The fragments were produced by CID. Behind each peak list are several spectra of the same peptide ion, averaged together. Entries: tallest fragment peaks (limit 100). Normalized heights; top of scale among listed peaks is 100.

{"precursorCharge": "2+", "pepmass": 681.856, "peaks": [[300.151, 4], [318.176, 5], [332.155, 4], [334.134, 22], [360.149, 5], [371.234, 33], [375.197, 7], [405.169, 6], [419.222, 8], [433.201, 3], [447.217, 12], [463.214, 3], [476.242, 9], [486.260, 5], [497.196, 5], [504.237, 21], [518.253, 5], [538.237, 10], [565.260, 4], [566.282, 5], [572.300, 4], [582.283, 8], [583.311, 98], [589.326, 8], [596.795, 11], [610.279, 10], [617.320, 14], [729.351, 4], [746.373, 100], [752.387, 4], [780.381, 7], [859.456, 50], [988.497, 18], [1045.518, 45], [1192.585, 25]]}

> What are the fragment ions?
{"300.151": "internal GEI", "318.176": "b3", "334.134": "internal FGE", "371.234": "y3", "375.197": "b4", "433.201": "internal VFGE", "447.217": "internal FGEI", "463.214": "internal GEIY", "476.242": "a5", "486.260": "y4", "504.237": "b5", "566.282": "y5-NH3", "583.311": "y5", "589.326": "a6", "596.795": "y10^2+", "617.320": "b6", "729.351": "y6-NH3", "746.373": "y6", "752.387": "a7", "780.381": "b7", "859.456": "y7", "988.497": "y8", "1045.518": "y9", "1192.585": "y10"}

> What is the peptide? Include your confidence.
AVFGEIYPDPVR
Certainty: very strong

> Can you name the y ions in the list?
y3, y4, y5, y6, y7, y8, y9 and y10.